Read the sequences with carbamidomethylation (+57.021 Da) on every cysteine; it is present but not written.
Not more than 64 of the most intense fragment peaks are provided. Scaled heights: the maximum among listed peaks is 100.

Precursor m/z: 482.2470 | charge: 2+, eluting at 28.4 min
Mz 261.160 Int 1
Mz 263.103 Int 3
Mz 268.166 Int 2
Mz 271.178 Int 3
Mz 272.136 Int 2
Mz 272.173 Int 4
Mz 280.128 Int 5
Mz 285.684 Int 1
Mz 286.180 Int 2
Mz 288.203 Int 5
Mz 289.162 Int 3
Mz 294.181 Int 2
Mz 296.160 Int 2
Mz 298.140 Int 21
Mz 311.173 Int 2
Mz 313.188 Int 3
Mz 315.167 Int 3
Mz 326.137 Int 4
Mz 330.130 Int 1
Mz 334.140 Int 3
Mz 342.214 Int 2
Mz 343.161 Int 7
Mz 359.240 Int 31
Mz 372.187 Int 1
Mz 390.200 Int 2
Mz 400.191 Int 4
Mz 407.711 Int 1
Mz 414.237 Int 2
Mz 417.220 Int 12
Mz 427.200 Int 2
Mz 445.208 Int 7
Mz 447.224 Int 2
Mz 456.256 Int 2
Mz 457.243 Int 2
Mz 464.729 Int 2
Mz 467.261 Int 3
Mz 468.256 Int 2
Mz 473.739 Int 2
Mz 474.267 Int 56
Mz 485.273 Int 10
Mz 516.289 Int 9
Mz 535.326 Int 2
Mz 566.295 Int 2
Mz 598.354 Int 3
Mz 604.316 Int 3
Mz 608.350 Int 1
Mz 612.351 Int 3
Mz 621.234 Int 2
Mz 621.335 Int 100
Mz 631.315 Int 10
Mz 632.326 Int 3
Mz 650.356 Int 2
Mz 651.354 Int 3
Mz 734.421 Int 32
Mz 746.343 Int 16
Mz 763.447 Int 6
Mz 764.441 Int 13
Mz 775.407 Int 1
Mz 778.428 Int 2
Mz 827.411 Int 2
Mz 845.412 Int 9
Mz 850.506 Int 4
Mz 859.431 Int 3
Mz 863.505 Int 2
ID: DNIFDAIR 0.99
Elemental formula: C42H66N12O14 | Cleavages seen: 5 of 7 | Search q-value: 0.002 | Source protein: Glutamine synthetase (glnA, Q1DDV0) | Position in protein: 413-420 | Organism: Myxococcus xanthus | Cleavage: one end was not made by the enzyme | Order not shown by the fragments: D1-N2, I7-R8
Matched peaks: 261.16: int IF | 263.10: int FD | 271.18: y2-NH3 | 288.20: y2 | 311.17: y5++ | 315.17: a3 | 326.14: b3-NH3 | 334.14: int FDA | 342.21: y3-NH3 | 343.16: b3 | 359.24: y3 | 447.22: int IFDA | 456.26: y4-H2O | 457.24: y4-NH3 | 473.74: precursor-NH3++ | 474.27: y4 | 604.32: y5-NH3 | 621.34: y5 | 734.42: y6

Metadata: Origin (species): Myxococcus xanthus DK 1622. Conditions of this sample: strain: DK1622 background; material: cells. The proteins underwent trypsin digestion. Data were collected with HCD fragmentation on Orbitrap Exploris 480.